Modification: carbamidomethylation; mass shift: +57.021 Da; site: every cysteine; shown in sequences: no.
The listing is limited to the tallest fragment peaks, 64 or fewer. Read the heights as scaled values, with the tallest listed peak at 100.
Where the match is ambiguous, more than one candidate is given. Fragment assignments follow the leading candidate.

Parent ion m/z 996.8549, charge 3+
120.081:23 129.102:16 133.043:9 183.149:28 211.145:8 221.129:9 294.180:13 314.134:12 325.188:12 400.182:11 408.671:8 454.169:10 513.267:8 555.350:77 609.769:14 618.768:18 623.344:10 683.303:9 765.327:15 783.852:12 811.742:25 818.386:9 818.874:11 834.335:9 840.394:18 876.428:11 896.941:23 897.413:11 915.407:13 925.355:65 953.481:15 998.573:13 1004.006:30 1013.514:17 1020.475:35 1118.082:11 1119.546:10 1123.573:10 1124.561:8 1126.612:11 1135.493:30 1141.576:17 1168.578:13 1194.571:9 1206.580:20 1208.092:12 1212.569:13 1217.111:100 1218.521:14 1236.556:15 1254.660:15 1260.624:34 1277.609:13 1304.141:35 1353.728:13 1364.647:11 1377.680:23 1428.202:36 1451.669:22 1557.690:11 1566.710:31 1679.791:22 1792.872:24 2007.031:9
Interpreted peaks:
555.350,y5
1013.514,y9
1141.576,y10 +Q
1254.660,y11 +I
1353.728,y12 +V
400.182,b4
513.267,b5 +I
915.407,b9
1212.569,b12 +PSL
129.102,y1-H2O
1123.573,y10-H2O
1194.571,b12-H2O
Proposed peptides:
1. AVNDIGESEPSLPLNVVIQDDEVPPTIK 0.90
Mods: none
Elemental formula: C131H214N32O47
Precursor error: +3.0 ppm
Explained intensity: 18%
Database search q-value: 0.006
Measured neutral mass: 2987.543 Da
Order not shown by the fragments: A1-D4, G6-E9, P10-L12, P13-V16, D20-V23, P24-K28

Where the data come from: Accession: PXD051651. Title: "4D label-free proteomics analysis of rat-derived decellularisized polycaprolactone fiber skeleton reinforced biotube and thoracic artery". Organism(s): Rattus norvegicus. Experimental condition: material: decellularized polycaprolactone fiber reinforced biotube. Proteolytic enzyme: trypsin. How were the spectra acquired? On Orbitrap Fusion, using HCD.